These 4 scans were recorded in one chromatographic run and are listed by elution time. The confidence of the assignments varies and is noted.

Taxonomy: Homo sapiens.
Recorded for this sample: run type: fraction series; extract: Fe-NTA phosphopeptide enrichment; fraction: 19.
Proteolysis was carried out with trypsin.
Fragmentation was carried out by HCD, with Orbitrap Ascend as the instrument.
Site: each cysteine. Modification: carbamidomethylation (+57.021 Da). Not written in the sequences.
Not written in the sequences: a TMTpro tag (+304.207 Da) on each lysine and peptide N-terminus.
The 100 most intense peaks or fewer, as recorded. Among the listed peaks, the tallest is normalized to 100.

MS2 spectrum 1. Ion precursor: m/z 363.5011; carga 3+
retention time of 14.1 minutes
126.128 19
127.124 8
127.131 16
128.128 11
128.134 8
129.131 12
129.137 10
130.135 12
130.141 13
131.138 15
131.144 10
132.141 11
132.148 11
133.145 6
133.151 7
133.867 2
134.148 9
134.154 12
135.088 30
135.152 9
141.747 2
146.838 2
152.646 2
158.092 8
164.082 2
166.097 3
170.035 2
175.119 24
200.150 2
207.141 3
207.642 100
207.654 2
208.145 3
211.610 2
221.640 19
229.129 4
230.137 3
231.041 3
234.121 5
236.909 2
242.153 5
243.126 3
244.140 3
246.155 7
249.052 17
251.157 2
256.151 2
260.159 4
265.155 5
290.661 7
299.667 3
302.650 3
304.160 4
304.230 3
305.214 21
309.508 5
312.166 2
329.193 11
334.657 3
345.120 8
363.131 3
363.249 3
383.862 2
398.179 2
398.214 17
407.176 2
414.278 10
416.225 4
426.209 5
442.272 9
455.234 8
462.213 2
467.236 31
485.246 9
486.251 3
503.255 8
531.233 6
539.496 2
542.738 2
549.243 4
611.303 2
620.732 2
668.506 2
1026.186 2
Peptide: no confident match
Neutral mass: 1087.481 Da

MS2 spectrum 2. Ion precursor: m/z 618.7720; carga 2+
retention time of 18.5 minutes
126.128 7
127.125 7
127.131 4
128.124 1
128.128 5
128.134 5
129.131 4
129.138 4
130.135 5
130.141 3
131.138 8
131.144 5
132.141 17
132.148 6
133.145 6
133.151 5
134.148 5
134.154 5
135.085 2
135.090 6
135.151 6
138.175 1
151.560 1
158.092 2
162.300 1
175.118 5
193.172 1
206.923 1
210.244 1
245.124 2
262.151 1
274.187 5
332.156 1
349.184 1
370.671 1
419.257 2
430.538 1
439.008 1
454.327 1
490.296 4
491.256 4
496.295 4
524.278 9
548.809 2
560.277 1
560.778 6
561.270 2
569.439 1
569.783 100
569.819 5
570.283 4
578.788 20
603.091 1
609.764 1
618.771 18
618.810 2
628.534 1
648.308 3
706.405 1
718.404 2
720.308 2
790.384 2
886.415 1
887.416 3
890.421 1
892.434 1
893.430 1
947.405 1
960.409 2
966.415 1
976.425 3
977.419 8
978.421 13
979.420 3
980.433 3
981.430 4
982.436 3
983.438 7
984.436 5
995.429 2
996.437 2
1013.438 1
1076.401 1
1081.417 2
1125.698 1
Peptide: NCS(+79.97)AASSR (confidence 95%)
Precursor mass error: +0.3 ppm; Matched intensity: 62%; Neutral mass: 1235.529 Da
Fragment assignments:
mz,ion
569.783,precursor-H3PO4(2+)
618.771,precursor(2+)
132.141,reporter
131.138,reporter
127.125,reporter
126.128,reporter
133.145,reporter
132.148,reporter
135.151,reporter
130.135,reporter
134.148,reporter
133.151,reporter
128.128,reporter
134.154,reporter
128.134,reporter
175.118,y1
131.144,reporter
127.131,reporter
491.256,y5
129.138,reporter
129.131,reporter
570.283,precursor-H3PO4(2+) iso1
130.141,reporter
648.308,b3-H3PO4
245.124,y2-NH3
720.308,y7-H3PO4
419.257,b1
158.092,y1-NH3
790.384,b5-H3PO4
332.156,y3-NH3
560.277,y6-H3PO4
262.151,y2
609.764,precursor-H2O(2+)
349.184,y3
128.124,reporter

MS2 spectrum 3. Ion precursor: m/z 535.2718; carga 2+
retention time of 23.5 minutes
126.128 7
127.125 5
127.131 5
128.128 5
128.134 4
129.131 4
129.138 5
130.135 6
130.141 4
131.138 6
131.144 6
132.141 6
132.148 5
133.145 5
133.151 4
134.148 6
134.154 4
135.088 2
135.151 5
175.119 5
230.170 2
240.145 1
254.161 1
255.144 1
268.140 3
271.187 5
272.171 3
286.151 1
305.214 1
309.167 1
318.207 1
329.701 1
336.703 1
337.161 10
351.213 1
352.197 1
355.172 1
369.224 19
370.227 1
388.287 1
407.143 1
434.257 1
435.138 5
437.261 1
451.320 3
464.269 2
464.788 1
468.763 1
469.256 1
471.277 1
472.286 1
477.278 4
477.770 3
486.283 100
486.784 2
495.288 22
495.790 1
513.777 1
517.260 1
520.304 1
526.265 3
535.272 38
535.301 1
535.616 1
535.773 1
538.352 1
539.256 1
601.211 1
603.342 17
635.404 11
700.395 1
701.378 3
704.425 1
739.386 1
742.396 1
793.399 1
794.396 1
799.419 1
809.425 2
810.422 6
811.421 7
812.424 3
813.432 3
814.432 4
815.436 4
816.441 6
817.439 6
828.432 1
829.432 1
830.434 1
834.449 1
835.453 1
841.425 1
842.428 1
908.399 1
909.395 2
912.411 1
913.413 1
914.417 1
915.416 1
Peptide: TAGS(+79.97)PPR (confidence 35%)
Neutral mass: 1068.529 Da
Fragment assignments:
mz,ion
486.283,precursor-H3PO4(2+)
535.272,precursor(2+)
369.224,y3
603.342,b4-H3PO4
126.128,reporter
132.141,reporter
131.144,reporter
131.138,reporter
130.135,reporter
134.148,reporter
127.131,reporter
132.148,reporter
135.151,reporter
175.119,y1
128.128,reporter
129.138,reporter
127.125,reporter
133.145,reporter
133.151,reporter
128.134,reporter
129.131,reporter
134.154,reporter
130.141,reporter
272.171,y2
526.265,precursor-H2O(2+)
486.784,precursor-H3PO4(2+) iso1
700.395,b5-H3PO4
305.214,cleaved tag
352.197,y3-NH3
351.213,y3-H2O
535.773,precursor(2+) iso1
254.161,y2-H2O
370.227,y3 iso1
255.144,y2-NH3

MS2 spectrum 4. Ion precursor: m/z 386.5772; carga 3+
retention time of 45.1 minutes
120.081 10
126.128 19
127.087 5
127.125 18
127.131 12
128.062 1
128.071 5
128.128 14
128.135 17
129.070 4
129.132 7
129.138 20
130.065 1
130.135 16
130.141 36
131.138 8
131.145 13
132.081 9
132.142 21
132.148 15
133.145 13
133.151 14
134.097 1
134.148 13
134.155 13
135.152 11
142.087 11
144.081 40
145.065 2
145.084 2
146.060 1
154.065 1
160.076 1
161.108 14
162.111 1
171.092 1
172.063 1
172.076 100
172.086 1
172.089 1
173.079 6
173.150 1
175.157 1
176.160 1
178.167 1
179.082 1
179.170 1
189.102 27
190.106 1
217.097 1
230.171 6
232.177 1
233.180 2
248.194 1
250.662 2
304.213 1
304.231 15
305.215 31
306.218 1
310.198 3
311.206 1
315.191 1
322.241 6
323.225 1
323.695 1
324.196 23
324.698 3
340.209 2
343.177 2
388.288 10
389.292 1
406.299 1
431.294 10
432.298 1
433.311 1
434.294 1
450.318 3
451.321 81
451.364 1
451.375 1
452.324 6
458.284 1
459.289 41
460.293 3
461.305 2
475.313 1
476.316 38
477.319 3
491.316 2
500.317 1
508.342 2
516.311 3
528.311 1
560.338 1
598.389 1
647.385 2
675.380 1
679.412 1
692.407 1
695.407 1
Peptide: no peptide assigned
Neutral mass: 1156.710 Da